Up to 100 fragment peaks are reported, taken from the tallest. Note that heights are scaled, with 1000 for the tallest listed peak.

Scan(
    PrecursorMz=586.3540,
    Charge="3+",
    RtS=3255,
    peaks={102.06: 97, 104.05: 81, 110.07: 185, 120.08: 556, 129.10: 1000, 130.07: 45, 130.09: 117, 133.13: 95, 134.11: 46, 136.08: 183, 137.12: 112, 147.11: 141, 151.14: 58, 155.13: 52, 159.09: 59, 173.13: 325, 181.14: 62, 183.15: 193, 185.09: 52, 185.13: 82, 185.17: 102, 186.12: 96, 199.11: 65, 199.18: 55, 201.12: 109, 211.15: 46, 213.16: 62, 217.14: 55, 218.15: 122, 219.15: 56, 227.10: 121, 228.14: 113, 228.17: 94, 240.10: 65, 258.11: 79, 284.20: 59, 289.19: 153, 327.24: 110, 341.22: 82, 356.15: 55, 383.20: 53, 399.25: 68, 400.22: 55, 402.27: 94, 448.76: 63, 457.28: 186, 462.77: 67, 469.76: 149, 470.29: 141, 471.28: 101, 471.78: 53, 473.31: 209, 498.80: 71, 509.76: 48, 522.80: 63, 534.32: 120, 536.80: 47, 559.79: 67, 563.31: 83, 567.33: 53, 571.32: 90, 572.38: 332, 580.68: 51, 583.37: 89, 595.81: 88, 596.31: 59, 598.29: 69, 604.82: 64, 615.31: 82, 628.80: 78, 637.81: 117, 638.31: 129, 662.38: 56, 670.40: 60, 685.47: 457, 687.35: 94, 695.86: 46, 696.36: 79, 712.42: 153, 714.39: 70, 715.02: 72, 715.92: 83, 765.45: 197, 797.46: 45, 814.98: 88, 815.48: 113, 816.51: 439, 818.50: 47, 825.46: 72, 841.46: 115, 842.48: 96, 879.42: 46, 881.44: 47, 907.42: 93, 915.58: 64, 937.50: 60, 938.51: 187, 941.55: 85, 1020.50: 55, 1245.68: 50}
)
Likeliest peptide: KVVGKDTNVMLVALAAK (very high)
PTMs: none; Share of listed intensity explained: 41%; Cleavages seen: 12 of 16; From protein: Cytoskeleton-associated protein 5 (CKAP5, Q14008); Position in protein: 326-342; Protein's organism: Homo sapiens
Peak identities: y1 +K 147.11, y2 +A 218.15, y3 +A 289.19, y4 +L 402.27, y5 +A 473.31, y6 +V 572.38, y7 +L 685.47, y8 +M 816.51, y9 +V 915.58, y14++ 715.92, y15++ +V 765.45, y16++ +V 814.98, b2 +KV 228.17, b3 +V 327.24, b8 842.48, b9 +V 941.55, b10++ +M 536.80, y1-H2O 129.10, y1-NH3 130.09, y2-NH3 201.12, b2-NH3 211.15, b8-NH3 825.46, b9-NH3++ 462.77, b16-NH3++ 797.46, precursor-NH3+++ 580.68, internal LVA 284.20, internal VGKD 400.22, M immonium 104.05, y16++ isotope 815.48

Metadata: Species sampled: Homo sapiens. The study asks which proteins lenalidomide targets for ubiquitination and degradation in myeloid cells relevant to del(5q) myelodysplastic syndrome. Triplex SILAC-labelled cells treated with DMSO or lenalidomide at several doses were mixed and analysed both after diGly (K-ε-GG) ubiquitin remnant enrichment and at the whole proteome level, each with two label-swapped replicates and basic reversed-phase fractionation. For digestion, trypsin was used. Note that fragmentation was by HCD.